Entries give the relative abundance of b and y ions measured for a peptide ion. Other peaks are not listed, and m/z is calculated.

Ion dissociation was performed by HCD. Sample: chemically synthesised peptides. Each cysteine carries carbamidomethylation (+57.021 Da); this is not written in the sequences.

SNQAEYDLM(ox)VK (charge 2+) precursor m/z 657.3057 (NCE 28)
147.113 110 y1
202.082 420 b2
246.181 100 y2
330.141 420 b3
392.699 20 y6^2+
393.217 220 y3
401.178 250 b4
506.301 270 y4
530.221 80 b5
556.768 100 y9^2+
613.790 20 y10^2+
621.328 390 y5
784.391 869 y6
913.434 909 y7
984.471 999 y8
1112.529 180 y9

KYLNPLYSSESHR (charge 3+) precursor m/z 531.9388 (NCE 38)
156.593 20 y2^2+
175.119 320 y1
200.109 20 y3^2+
308.146 60 y5^2+
312.178 70 y2
351.662 70 y6^2+
399.210 350 y3
433.194 20 y7^2+
519.293 599 b4
528.253 190 y4
538.262 50 y9^2+
615.284 480 y5
702.317 999 y6
729.429 430 b6
865.380 519 y7
892.493 50 b7
978.464 100 y8
1075.517 100 y9

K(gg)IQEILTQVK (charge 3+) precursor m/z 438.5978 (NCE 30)
147.113 80 y1
238.147 10 y4^2+
242.648 40 b3^2+
246.181 150 y2
294.689 50 y5^2+
307.169 50 b4^2+
351.231 10 y6^2+
356.229 250 b2
374.240 90 y3
470.777 60 b7^2+
475.287 749 y4
484.288 210 b3
584.340 20 b9^2+
588.372 999 y5
613.330 599 b4
701.456 160 y6
726.414 190 b5
830.498 140 y7
839.499 10 b6